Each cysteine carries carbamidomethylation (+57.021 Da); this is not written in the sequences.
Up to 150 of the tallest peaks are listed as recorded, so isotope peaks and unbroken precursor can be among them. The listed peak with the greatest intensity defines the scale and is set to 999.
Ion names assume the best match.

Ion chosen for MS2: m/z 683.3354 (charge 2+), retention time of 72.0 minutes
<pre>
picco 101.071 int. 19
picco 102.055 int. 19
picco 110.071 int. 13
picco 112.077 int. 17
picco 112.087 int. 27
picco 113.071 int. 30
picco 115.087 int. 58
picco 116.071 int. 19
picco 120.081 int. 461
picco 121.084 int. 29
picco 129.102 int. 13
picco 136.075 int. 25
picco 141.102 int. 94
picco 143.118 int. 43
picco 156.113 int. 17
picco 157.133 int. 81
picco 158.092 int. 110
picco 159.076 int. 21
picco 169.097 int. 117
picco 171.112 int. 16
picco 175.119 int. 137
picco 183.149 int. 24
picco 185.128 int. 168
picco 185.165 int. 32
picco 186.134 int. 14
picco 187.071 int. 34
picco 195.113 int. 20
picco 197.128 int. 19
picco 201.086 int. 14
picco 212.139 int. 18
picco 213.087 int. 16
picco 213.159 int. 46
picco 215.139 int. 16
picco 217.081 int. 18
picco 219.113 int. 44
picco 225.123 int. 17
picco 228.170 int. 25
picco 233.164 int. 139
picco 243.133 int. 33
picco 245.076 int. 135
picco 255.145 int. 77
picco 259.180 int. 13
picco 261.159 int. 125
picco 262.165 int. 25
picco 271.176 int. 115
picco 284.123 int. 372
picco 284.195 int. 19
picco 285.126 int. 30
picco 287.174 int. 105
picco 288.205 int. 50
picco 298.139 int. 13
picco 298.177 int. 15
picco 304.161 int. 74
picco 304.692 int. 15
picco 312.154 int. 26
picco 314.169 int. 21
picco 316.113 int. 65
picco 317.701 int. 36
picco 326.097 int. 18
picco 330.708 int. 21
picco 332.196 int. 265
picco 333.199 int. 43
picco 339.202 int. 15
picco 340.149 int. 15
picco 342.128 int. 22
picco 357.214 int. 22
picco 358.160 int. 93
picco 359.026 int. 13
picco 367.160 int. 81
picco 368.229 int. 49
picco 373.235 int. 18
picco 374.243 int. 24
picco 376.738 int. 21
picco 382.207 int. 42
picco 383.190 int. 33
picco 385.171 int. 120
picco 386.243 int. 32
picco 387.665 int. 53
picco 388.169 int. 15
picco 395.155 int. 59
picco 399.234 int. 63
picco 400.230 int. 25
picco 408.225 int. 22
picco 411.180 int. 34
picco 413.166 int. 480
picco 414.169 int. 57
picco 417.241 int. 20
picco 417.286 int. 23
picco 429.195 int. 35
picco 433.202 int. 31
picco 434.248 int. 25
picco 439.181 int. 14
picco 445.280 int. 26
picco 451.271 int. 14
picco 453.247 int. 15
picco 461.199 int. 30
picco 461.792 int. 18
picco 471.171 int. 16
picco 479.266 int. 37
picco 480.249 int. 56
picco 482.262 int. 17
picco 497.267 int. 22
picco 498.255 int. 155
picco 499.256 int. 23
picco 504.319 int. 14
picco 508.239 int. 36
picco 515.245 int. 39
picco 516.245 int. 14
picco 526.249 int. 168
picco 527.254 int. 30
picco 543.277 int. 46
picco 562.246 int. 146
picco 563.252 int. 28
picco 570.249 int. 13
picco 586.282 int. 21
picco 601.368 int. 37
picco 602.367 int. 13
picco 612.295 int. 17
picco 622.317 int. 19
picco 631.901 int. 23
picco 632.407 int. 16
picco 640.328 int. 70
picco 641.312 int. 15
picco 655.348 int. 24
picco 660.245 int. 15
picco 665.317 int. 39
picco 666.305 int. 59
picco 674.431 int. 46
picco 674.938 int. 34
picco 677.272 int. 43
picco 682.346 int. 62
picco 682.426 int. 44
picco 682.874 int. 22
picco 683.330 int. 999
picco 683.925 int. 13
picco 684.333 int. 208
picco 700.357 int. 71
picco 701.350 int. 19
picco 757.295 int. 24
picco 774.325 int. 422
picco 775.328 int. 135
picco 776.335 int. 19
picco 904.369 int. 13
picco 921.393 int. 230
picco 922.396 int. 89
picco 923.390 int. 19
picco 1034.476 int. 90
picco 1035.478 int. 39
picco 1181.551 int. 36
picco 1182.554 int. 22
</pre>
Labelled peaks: 102.06 is imm(E), 112.09 is imm(R-NH3), 120.08 is imm(F), 121.08 is imm(F) 13C, 157.13 is a2, 158.09 is y1-NH3, 175.12 is y1, 185.13 is b2, 186.13 is b2 13C, 304.16 is y2, 332.20 is b3, 333.20 is b3 13C, 342.13 is int. PDE, 387.67 is y6++, 388.17 is y6++ 13C, 408.23 is int. FLF, 417.29 is a4, 433.20 is y3, 445.28 is b4, 461.20 is y7++, 471.17 is int. PDEE, 479.27 is int. AFLF, 562.25 is y4, 563.25 is y4 13C, 660.25 is y5-NH3, 677.27 is y5, 757.30 is y6-NH3, 774.33 is y6, 775.33 is y6 13C, 776.34 is y6 13C2, 904.37 is y7-NH3, 921.39 is y7, 922.40 is y7 13C, 1034.48 is y8, 1035.48 is y8 13C, 1181.55 is y9, 1182.55 is y9 13C
Peptide: LAFLFPDEEER
Conf.: confident, 99%
Mods: none
Calculated mass: 1364.6612 Da
Error: -3.6 ppm
Matched intensity: 33%
Bond coverage: 9 of 10

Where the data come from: Digestion was done with trypsin. Spectra were acquired by HCD fragmentation; the instrument was Q Exactive HF.